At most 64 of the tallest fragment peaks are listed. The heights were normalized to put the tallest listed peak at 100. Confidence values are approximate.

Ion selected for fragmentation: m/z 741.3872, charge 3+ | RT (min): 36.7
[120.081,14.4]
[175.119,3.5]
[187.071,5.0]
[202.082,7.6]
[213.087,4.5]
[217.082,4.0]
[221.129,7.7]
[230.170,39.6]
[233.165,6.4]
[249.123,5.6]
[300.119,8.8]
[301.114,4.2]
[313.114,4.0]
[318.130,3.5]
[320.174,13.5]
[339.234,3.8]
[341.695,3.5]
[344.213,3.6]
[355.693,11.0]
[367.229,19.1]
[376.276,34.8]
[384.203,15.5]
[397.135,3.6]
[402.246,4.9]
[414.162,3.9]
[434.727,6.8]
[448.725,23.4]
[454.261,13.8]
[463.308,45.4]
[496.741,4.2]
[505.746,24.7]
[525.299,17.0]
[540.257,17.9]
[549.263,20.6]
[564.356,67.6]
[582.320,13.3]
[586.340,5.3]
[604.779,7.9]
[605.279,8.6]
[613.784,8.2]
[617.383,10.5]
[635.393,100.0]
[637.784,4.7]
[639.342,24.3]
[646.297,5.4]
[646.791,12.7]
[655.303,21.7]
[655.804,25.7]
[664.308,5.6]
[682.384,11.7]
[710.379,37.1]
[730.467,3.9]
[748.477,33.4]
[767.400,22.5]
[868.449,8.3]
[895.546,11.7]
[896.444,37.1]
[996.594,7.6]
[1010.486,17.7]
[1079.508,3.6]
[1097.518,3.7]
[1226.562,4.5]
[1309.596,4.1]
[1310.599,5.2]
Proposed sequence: [TMT6plex]-HSAGGAGENSETFIATSK[TMT6plex] (99%)
Mods: a TMT 6/10/11-plex tag on the N-terminus and a TMT 6/10/11-plex tag on K18; Calculated monoisotopic mass: 2221.1381 Da; Precursor error: +0.8 ppm; Bonds covered: 17 of 17
Ions assigned:
[120.081,14.4] = immonium F
[175.119,3.5] = ?
[187.071,5.0] = internal GE
[202.082,7.6] = internal NS
[213.087,4.5] = ?
[217.082,4.0] = internal SE
[221.129,7.7] = internal TF-CO
[230.170,39.6] = whole tag
[233.165,6.4] = ?
[249.123,5.6] = internal TF
[300.119,8.8] = internal SET-H2O
[301.114,4.2] = internal GEN
[313.114,4.0] = ?
[318.130,3.5] = internal SET
[320.174,13.5] = b5(2+)
[339.234,3.8] = a1
[341.695,3.5] = ?
[344.213,3.6] = ?
[355.693,11.0] = b6(2+)
[367.229,19.1] = b1
[376.276,34.8] = y1
[384.203,15.5] = b7(2+)
[397.135,3.6] = ?
[402.246,4.9] = ?
[414.162,3.9] = ?
[434.727,6.8] = ?
[448.725,23.4] = b8(2+)
[454.261,13.8] = b2
[463.308,45.4] = y2
[496.741,4.2] = b9-H2O(2+)
[505.746,24.7] = b9(2+)
[525.299,17.0] = b3
[540.257,17.9] = b10-H2O(2+)
[549.263,20.6] = b10(2+)
[564.356,67.6] = y3
[582.320,13.3] = b4
[586.340,5.3] = ?
[604.779,7.9] = b11-H2O(2+)
[605.279,8.6] = b11-H2O(2+)+i
[613.784,8.2] = b11(2+)
[617.383,10.5] = y4-H2O
[635.393,100.0] = y4
[637.784,4.7] = ?
[639.342,24.3] = b5
[646.297,5.4] = ?
[646.791,12.7] = ?
[655.303,21.7] = b12-H2O(2+)
[655.804,25.7] = b12-H2O(2+)+i
[664.308,5.6] = b12(2+)
[682.384,11.7] = a6
[710.379,37.1] = b6
[730.467,3.9] = y5-H2O
[748.477,33.4] = y5
[767.400,22.5] = b7
[868.449,8.3] = a8
[895.546,11.7] = y6
[896.444,37.1] = b8
[996.594,7.6] = y7
[1010.486,17.7] = b9
[1079.508,3.6] = b10-H2O
[1097.518,3.7] = b10
[1226.562,4.5] = b11
[1309.596,4.1] = b12-H2O
[1310.599,5.2] = b12-H2O+i

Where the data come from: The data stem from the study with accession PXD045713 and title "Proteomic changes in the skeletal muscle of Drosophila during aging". The sample comes from Drosophila melanogaster. Experimental condition: run type: fraction series; strain: w1118; material: thorax (skeletal muscle), male; mixed conditions: age 1 week and 8 weeks; fraction: 11. Proteolysis was carried out with trypsin. Instrument and fragmentation method: Orbitrap Fusion, HCD.